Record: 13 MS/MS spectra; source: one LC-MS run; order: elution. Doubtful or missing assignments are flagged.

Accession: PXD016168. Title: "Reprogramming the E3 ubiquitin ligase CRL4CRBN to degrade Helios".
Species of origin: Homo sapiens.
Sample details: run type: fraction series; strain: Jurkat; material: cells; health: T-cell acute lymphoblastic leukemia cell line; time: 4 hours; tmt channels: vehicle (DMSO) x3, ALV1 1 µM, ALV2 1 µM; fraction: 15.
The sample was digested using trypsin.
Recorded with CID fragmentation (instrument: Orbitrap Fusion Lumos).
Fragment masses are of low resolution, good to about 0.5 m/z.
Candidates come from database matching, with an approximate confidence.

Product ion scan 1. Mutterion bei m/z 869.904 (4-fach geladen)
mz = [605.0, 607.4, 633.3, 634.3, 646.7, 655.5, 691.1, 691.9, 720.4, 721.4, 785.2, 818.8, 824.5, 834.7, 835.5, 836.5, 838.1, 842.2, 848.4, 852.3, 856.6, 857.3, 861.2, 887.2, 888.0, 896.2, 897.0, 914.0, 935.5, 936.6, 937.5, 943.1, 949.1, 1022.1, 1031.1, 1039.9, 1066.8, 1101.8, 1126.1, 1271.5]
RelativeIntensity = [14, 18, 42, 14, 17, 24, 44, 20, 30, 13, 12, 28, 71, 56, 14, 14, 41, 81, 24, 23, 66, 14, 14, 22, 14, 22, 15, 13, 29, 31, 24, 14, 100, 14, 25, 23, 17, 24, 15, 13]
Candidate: [TMT6plex]-DVYPSC[Carbamidomethyl]SSTTASTVGNSSSHNTASQSPDFVR selected as M+1
Match probability: 85%
Neutral mass: 3475.587 Da (M+1 peak)
Peaks accounted for: b3 = 607.4, y5 = 633.3, y5 13C = 634.3, y6 = 720.4, y6 13C = 721.4, y7 = 848.4, y17++ = 896.2, y8 = 935.5

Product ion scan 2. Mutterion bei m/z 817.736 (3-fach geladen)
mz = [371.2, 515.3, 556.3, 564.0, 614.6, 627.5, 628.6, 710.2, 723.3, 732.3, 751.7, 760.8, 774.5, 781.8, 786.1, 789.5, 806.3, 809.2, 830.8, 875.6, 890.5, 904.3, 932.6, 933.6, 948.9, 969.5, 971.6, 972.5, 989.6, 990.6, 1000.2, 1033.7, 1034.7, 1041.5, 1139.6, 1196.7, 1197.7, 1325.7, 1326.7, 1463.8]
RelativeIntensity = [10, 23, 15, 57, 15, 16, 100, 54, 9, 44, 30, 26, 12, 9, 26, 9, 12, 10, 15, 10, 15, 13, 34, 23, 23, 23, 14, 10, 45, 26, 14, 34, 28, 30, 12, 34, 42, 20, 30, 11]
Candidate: [TMT6plex]-GLN[Deamidated]GAC[Carbamidomethyl]SVHEYTGTFAGQPVR
Match probability: 95%
Neutral mass: 2450.186 Da
Peaks accounted for: y3 = 371.2, b3 = 515.3, y5 = 556.3, b9++ = 564.0, y6 = 627.5, b10++ = 628.6, b11++ = 710.2, y13++ = 732.3, b12-H2O++ = 751.7, b12++ = 760.8, y7 = 774.5, y14++ = 781.8, y8 = 875.6, b7 = 890.5, y9 = 932.6, y9 13C = 933.6, b16++ = 948.9, y18++ = 969.5, b8-H2O = 971.6, b8 = 989.6, b8 13C = 990.6, y10 = 1033.7, y10 13C = 1034.7, b18++ = 1041.5, y11 = 1196.7, y12 = 1325.7

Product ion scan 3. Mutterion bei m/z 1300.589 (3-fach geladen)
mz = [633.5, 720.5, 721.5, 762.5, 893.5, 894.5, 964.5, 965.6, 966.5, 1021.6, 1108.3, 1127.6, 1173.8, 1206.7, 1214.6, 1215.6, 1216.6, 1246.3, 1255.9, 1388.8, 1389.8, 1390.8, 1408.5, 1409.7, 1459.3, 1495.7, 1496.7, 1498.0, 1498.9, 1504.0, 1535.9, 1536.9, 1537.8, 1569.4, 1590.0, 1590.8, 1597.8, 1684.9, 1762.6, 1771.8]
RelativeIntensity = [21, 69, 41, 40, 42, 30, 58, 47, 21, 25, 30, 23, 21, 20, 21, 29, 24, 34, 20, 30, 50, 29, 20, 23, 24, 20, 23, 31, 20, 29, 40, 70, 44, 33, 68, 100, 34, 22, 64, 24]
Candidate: [TMT6plex]-TSGSGTPSGSSADSSTSSSSSSSGVFSSSYAMEQEK[TMT6plex] selected as M+3
Match probability: 90%
Neutral mass: 3898.745 Da (M+3 peak)
Peaks accounted for: y3 = 633.5, b6 = 720.5, b6 13C = 721.5, y4 = 762.5, y5 = 893.5, y5 13C = 894.5, y6 = 964.5, y7 = 1127.6, b12 = 1206.7, y8 = 1214.6, b26-H2O++ = 1246.3, y10 = 1388.8, b15 = 1495.7, y11 = 1535.9

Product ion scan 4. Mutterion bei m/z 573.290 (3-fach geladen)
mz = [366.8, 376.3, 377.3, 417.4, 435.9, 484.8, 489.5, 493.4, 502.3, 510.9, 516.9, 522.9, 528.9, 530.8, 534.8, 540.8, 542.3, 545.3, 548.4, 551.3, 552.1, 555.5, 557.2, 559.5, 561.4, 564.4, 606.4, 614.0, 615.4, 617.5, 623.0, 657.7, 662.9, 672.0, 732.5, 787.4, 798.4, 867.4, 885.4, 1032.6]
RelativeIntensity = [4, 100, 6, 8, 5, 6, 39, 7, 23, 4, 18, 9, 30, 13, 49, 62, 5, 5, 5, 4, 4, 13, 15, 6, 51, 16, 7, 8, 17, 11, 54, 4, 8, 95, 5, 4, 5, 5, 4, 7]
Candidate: [TMT6plex]-SAS[Phospho]WGSTDQLK[TMT6plex]
Match probability: 65%
Could also be: [TMT6plex]-S[Phospho]ASWGSTDQLK[TMT6plex] 30%
Neutral mass: 1716.848 Da
Peaks accounted for (best match): y4++ = 366.8, y1 = 376.3, y1 13C = 377.3, y5++ = 417.4, b7-H2O++ = 484.8, y2 = 489.5, b8-H3PO4++ = 502.3, precursor-H3PO4+++ = 540.8, b8-H2O++ = 542.3, b8++ = 551.3, b3 = 555.5, b9-H2O++ = 606.4, b9++ = 615.4, y3 = 617.5, b10-H3PO4++ = 623.0, b10-H2O++ = 662.9, b10++ = 672.0, y4 = 732.5, b6-H3PO4 = 787.4, b5 = 798.4, b6-H2O = 867.4, b6 = 885.4

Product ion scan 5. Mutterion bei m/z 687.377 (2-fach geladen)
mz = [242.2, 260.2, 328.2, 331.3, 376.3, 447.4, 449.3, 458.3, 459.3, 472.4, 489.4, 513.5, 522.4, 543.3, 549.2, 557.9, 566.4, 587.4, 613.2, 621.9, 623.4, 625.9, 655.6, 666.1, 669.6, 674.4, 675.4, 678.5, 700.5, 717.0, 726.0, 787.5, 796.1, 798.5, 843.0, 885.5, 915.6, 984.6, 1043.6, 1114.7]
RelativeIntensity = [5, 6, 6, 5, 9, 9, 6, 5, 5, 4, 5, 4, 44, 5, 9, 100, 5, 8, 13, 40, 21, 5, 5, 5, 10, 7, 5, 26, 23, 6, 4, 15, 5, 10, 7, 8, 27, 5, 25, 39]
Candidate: [TMT6plex]-IEDLSQQAQL
Match probability: 99%
Neutral mass: 1372.739 Da
Peaks accounted for: y2-H2O = 242.2, y2 = 260.2, y3 = 331.3, y4 = 459.3, b2 = 472.4, y6 = 674.4, precursor-H2O++ = 678.5, b4 = 700.5, y7 or b5 = 787.5, y8-NH3 = 885.5, b6 = 915.6, b7 = 1043.6, b8 = 1114.7

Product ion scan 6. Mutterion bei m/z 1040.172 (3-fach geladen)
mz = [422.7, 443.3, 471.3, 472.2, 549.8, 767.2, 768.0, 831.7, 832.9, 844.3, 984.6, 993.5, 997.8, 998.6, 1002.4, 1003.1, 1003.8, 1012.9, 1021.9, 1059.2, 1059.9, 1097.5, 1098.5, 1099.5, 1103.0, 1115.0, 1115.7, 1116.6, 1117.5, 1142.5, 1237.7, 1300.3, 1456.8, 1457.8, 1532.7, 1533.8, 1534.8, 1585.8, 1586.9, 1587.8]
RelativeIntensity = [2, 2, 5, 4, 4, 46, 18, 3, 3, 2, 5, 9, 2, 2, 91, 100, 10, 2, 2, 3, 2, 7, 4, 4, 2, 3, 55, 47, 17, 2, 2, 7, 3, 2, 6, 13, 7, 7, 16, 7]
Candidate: [TMT6plex]-GQDQDAASIPPFEPPGPGSYENLSTGTR selected as M+1
Match probability: 55%
Neutral mass: 3117.494 Da (M+1 peak)
Peaks accounted for: b6++ = 422.7, y15++ = 767.2, y16++ = 831.7, b14-H2O++ = 832.9, b6 = 844.3, b8-H2O = 984.6, b8 or y19++ = 1002.4, b9-H2O = 1097.5, b9 = 1115.7, b9 13C = 1116.6, b12 = 1456.8, b12 13C = 1457.8, y15 = 1532.7, b13 = 1585.8

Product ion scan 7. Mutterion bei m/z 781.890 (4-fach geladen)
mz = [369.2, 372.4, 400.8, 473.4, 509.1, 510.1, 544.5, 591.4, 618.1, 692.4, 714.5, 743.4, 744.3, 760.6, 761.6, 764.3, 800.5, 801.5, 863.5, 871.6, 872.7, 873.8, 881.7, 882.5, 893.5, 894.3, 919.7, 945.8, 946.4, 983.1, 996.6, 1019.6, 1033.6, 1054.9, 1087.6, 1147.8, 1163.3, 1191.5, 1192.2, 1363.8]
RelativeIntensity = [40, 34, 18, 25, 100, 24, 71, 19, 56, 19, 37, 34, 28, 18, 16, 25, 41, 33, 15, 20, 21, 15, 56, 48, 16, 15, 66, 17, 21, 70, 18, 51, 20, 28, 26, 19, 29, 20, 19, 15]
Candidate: [TMT6plex]-MLQTQNAAFQPNQYQM[Oxidation]LAGPGGYPPR selected as M+1
Match probability: 85%
Neutral mass: 3123.531 Da (M+1 peak)
Peaks accounted for: y3 = 369.2, y7++ = 372.4, y8++ = 400.8, b6++ = 473.4, b8++ = 544.5, b9++ = 618.1, y7 = 743.4, y8 = 800.5, y9 = 871.6, y16++ = 881.7, y17++ = 945.8, y19++ = 1054.9, b8 = 1087.6, b19++ = 1191.5

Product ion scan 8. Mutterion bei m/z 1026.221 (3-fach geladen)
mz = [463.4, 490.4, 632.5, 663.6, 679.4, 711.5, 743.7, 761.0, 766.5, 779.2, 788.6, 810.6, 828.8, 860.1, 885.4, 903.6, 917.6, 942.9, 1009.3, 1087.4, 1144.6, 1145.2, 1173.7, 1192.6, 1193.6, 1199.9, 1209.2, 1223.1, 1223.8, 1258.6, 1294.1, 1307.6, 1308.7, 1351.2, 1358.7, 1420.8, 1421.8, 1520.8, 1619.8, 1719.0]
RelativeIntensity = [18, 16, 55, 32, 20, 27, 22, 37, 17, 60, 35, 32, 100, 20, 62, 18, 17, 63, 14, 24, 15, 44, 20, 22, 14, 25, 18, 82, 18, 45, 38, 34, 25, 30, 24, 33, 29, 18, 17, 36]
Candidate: [TMT6plex]-K[TMT6plex]IPSLN[Deamidated]VDC[Carbamidomethyl]AVLDC[Carbamidomethyl]EDGVAANK[TMT6plex]
Match probability: 85%
Neutral mass: 3075.641 Da
Peaks accounted for: y2 = 490.4, y4 = 632.5, y6 = 788.6, b11++ = 828.8, b12++ = 885.4, y7 = 903.6, b13++ = 942.9, b16++ = 1145.2, b17++ = 1173.7, y9 = 1192.6, y9 13C = 1193.6, b18++ = 1223.1, b19++ = 1258.6, b20++ = 1294.1, y10 = 1307.6, y10 13C = 1308.7, b21++ = 1351.2, y11 = 1420.8, y11 13C = 1421.8

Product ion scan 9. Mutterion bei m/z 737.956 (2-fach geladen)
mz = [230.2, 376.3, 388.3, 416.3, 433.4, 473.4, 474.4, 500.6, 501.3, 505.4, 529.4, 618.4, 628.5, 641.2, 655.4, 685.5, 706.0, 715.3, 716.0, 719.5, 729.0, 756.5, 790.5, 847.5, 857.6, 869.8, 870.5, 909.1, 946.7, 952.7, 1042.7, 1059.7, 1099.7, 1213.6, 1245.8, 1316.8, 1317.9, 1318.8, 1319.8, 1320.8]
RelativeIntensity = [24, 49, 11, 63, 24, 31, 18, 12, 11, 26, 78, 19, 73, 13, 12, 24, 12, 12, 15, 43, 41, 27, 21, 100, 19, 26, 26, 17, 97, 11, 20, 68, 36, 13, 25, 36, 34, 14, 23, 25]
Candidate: [TMT6plex]-WIVGATLEK[TMT6plex]
Match probability: 99%
Neutral mass: 1473.897 Da
Peaks accounted for: y1 = 376.3, a1 = 388.3, b1 = 416.3, y2 = 505.4, b2 = 529.4, y3 = 618.4, b3 = 628.5, b4 = 685.5, y4 = 719.5, precursor-H2O++ = 729.0, b5 = 756.5, y5 = 790.5, y6 = 847.5, b6 = 857.6, y7 = 946.7, b7-H2O = 952.7, y8-NH3 = 1042.7, y8 = 1059.7, b8 = 1099.7

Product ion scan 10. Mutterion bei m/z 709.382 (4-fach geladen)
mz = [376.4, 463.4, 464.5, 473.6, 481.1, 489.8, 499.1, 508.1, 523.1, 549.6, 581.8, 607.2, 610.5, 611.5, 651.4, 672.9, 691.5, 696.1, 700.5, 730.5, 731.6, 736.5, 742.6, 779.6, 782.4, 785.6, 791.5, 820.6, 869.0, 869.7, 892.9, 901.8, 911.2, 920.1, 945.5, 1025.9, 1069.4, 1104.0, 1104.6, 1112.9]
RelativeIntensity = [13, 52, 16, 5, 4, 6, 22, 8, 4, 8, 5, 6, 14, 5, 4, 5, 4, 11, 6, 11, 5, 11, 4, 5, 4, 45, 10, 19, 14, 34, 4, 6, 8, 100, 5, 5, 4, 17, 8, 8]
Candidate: [TMT6plex]-YLPGAITSPDEHILTPDSSFSK[TMT6plex] selected as M+1
Match probability: 99%
Neutral mass: 2833.499 Da (M+1 peak)
Peaks accounted for: y1 = 376.4, y2 = 463.4, y2 13C = 464.5, y7++ = 499.1, y8++ = 549.6, y3 = 610.5, y3 13C = 611.5, b14++ = 869.0, y14++ = 901.8, b17++ = 1025.9, b18++ = 1069.4, b19-H2O++ = 1104.0, b19++ = 1112.9

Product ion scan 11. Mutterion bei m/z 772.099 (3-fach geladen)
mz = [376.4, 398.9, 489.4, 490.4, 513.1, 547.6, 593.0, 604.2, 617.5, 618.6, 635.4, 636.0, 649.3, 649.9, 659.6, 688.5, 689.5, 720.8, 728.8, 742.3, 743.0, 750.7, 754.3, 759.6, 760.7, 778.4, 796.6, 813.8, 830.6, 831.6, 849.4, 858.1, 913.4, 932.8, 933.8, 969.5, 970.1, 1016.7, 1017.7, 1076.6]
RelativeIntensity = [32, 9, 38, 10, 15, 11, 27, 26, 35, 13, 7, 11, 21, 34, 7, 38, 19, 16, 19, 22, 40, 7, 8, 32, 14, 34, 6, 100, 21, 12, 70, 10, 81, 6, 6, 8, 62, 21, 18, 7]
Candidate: [TMT6plex]-LSTQHIDC[Carbamidomethyl]IWAAAQLK[TMT6plex] selected as M+1
Match probability: 98%
Neutral mass: 2313.275 Da (M+1 peak)
Peaks accounted for: y1 = 376.4, b5++ = 398.9, y2 = 489.4, y2 13C = 490.4, b7++ = 513.1, b8++ = 593.0, y3 = 617.5, y3 13C = 618.6, b9++ = 649.3, b4 = 659.6, y4 = 688.5, y4 13C = 689.5, b10++ = 742.3, y11-H2O++ = 750.7, y5 = 759.6, y5 13C = 760.7, b11++ = 778.4, b5 = 796.6, b12++ = 813.8, y6 = 830.6, y6 13C = 831.6, b13++ = 849.4, b14++ = 913.4, y14-H2O++ = 933.8, b15++ = 969.5, y7 = 1016.7

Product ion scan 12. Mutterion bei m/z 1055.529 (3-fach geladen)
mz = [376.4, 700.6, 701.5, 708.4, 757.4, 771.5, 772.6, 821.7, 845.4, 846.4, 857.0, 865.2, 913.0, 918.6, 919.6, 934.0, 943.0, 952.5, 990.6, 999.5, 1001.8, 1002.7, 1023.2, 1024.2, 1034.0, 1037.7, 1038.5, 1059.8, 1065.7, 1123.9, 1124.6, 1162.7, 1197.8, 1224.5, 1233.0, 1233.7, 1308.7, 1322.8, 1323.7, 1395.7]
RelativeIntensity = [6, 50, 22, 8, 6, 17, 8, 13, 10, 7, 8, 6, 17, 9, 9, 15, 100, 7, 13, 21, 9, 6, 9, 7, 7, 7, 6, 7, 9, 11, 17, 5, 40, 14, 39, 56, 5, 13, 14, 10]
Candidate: [TMT6plex]-DTFDHPTLIEN[Deamidated]ESIC[Carbamidomethyl]DEFAPNLK[TMT6plex]
Match probability: 45%
Could also be: [TMT6plex]-DTFDHPTLIENESIC[Carbamidomethyl]DEFAPNLK[TMT6plex] selected as M+1 40%
Neutral mass: 3163.565 Da
Peaks accounted for (best match): y1 = 376.4, y4 = 700.6, y4 13C = 701.5, b4 = 708.4, b11++ = 757.4, y5 = 771.5, y5 13C = 772.6, b12++ = 821.7, b5 = 845.4, b5 13C = 846.4, b14-H2O++ = 913.0, y6 = 918.6, b15++ = 1001.8, b16++ = 1059.8, b17++ = 1123.9, y8 = 1162.7, b18++ = 1197.8, b19-H2O++ or b19-NH3++ = 1224.5, b19++ = 1233.0, y9 = 1322.8

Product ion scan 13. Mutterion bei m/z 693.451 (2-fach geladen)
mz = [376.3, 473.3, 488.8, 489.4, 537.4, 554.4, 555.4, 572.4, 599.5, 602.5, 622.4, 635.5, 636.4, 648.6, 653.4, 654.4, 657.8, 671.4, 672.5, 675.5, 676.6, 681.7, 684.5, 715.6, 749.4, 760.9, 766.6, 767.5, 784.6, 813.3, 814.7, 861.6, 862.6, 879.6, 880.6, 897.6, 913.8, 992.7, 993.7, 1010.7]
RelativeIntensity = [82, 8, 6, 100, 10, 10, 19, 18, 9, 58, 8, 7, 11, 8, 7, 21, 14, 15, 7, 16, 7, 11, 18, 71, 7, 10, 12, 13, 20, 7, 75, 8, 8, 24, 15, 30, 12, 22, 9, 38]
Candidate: TSLGNVVLLLK[TMT6plex]
Match probability: 99%
Neutral mass: 1384.887 Da
Peaks accounted for: y1 = 376.3, b5 = 473.3, y2 = 489.4, b6-H2O = 554.4, b6-NH3 = 555.4, b6 = 572.4, y9++ = 599.5, y3 = 602.5, b7-H2O = 653.4, b7-NH3 = 654.4, b7 = 671.4, b7 13C = 672.5, precursor-H2O++ = 684.5, y4 = 715.6, b8-H2O = 766.6, b8-NH3 = 767.5, b8 = 784.6, y5 = 814.7, b9-H2O = 879.6, b9-H2O 13C = 880.6, b9 = 897.6, y6 = 913.8, b10-H2O = 992.7, b10 = 1010.7